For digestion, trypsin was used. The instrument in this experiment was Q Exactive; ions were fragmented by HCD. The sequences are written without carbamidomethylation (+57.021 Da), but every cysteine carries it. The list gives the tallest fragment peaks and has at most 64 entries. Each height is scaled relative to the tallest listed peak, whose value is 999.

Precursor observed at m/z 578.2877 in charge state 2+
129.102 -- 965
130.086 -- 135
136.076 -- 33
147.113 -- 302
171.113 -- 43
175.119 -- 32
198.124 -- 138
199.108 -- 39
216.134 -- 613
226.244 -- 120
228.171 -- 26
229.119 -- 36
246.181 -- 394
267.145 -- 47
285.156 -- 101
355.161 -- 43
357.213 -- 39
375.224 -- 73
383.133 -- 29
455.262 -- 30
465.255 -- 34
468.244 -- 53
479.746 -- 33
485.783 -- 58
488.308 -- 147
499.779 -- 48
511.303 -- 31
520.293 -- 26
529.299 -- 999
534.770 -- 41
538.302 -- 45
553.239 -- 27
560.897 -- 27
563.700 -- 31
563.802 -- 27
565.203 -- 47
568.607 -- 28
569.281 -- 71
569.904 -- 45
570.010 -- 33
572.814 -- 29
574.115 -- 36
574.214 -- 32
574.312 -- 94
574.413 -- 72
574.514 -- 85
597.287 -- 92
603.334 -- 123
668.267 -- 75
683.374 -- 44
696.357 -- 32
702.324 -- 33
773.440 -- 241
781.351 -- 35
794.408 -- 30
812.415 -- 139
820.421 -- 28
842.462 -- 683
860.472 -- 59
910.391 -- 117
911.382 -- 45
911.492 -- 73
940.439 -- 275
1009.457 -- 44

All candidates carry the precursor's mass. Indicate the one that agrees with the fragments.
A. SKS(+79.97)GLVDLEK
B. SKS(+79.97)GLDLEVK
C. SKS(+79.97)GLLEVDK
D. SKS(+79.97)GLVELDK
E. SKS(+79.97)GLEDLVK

It's B: SKS(+79.97)GLDLEVK.

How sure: high, 99%
Fragment assignments: 529.299 [prec-H3PO4++] | 129.102 [y1-H2O] | 842.462 [y8-H3PO4] | 216.134 [b2] | 246.181 [y2] | 147.113 [y1] | 940.439 [y8] | 773.440 [y7] | 488.308 [y4] | 812.415 [b8-H3PO4] | 198.124 [b2-H2O] | 130.086 [y1-NH3] | 603.334 [y5] | 910.391 [b8] | 285.156 [b3-H3PO4] | 668.267 [b6] | 375.224 [y3] | 911.492 [b9-H3PO4] | 569.281 [prec-H2O++] | 485.783 [y9-H3PO4++] | 1009.457 [b9] | 683.374 [b7-H3PO4] | 171.113 [GL internal] | 534.770 [y9++] | 357.213 [y3-H2O] | 199.108 [b2-NH3] | 229.119 [LD internal] | 781.351 [b7] | 455.262 [b5-H3PO4] | 383.133 [b3] | 553.239 [b5] | 228.171 [y2-H2O]